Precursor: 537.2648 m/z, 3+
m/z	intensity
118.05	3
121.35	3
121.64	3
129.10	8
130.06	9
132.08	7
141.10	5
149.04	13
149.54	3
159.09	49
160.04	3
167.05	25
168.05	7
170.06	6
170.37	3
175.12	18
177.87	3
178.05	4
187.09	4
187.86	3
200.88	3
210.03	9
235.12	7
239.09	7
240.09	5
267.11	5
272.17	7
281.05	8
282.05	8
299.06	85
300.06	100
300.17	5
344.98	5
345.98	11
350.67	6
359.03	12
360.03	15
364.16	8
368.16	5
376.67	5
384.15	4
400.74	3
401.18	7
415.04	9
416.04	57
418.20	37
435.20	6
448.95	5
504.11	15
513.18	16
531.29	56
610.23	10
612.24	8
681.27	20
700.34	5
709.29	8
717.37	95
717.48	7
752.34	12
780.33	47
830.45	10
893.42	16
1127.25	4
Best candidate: APHEMDVIWLNER [99%]
PTMs: none | Monoisotopic mass: 1608.7719 Da | Precursor error: +0.4 ppm | Order taken from the database: A1-E4, M5-D6, N11-E12
Ion assignments:
141.10,a2
159.09,imm. W
175.12,y1
350.67,y5-NH3^2
364.16,int. PHE
401.18,y3-NH3
418.20,y3
435.20,b4
513.18,int. HEMD
531.29,y4
610.23,int. PHEMD
681.27,b6
700.34,y5-NH3
709.29,int. PHEMDV
717.37,y5
752.34,a7
780.33,b7
830.45,y6
893.42,b8

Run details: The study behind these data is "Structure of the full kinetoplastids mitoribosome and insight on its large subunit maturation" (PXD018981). Species listed for the study: Leishmania tarentolae and Trypanosoma cruzi cruzi. Protease for the digest: trypsin. Measured on Q Exactive.